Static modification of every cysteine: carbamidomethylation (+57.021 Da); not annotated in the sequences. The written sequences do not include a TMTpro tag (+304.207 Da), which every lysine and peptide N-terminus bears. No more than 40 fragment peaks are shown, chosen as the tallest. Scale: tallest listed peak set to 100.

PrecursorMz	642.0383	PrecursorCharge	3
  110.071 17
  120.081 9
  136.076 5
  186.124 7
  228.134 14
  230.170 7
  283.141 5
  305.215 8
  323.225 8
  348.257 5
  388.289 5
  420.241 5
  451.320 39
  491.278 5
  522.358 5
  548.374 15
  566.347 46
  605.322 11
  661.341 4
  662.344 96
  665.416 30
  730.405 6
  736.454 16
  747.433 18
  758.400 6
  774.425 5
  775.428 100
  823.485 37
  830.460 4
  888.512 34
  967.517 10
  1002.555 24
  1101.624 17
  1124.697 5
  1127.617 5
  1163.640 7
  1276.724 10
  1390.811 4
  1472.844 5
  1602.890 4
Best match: DANGILNVSAVDK
Assignment confidence: 99%
Close rivals: nothing close
Calculated mass: 1923.0922 Da; Precursor error: +0.4 ppm; Intensity explained: 76%; Bond coverage: 12 of 12; Observed mass: 1923.093 Da; Order not shown by the fragments: none
Identified fragments: 228.134 -> int LN, 305.215 -> tag ion, 420.241 -> b1, 451.320 -> y1, 491.278 -> b2, 566.347 -> y2, 605.322 -> b3, 662.344 -> b4, 665.416 -> y3, 736.454 -> y4, 747.433 -> a5, 758.400 -> b5-NH3, 775.428 -> b5, 823.485 -> y5, 888.512 -> b6, 1002.555 -> b7, 1101.624 -> b8

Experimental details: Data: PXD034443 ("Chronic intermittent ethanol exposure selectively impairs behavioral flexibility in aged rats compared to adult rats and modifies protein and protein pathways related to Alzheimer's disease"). In terms of species, the sample is from Rattus norvegicus. Experimental condition: material: hippocampus; time: young adult (8 weeks old at start); tmt mix: ethanol gavage and water gavage rats; fraction: 3. Proteins were digested with trypsin. The mass spectrometer was Q Exactive HF.